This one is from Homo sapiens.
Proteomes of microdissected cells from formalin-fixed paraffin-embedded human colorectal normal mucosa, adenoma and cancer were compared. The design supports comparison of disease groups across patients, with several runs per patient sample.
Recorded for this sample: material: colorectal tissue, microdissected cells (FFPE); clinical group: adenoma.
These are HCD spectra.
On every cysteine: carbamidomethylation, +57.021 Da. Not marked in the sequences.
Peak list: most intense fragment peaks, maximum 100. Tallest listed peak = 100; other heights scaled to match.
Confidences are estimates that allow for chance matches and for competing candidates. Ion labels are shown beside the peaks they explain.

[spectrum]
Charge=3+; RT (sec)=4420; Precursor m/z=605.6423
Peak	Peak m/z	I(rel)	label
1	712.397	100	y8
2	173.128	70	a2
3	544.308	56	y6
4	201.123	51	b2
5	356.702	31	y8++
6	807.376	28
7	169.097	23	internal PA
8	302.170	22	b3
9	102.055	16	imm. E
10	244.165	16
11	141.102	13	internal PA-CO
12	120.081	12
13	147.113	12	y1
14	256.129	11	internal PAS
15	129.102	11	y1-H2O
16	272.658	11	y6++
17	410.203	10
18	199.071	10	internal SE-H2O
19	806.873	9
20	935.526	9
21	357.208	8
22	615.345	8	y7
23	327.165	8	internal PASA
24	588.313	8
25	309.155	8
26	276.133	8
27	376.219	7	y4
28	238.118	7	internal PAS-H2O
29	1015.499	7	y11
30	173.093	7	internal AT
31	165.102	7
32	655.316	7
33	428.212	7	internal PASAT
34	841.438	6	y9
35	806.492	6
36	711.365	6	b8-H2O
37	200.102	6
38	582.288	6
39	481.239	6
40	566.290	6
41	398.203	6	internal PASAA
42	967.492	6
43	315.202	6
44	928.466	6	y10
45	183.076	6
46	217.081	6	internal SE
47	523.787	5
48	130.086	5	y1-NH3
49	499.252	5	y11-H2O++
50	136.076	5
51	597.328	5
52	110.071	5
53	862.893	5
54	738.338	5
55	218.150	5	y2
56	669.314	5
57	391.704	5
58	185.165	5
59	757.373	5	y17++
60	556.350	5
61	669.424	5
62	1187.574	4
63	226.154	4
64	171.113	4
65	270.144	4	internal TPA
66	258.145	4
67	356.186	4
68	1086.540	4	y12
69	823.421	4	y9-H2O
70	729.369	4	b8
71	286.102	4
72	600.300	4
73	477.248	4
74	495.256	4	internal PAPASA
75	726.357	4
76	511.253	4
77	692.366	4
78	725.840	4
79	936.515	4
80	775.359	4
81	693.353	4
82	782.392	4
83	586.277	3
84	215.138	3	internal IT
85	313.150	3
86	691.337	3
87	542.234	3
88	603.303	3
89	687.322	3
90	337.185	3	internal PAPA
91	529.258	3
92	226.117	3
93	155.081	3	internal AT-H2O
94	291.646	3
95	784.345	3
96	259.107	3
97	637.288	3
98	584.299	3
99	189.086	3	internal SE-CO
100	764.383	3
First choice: SITPASATASSEPAPASAAK 0.99
Mods: none
Elemental formula: C76H127N21O30
Calculated mass: 1813.9058 Da
Intensity explained: 63%
Cleavages seen: 12 of 19
Precursor neutral mass: 1813.905 Da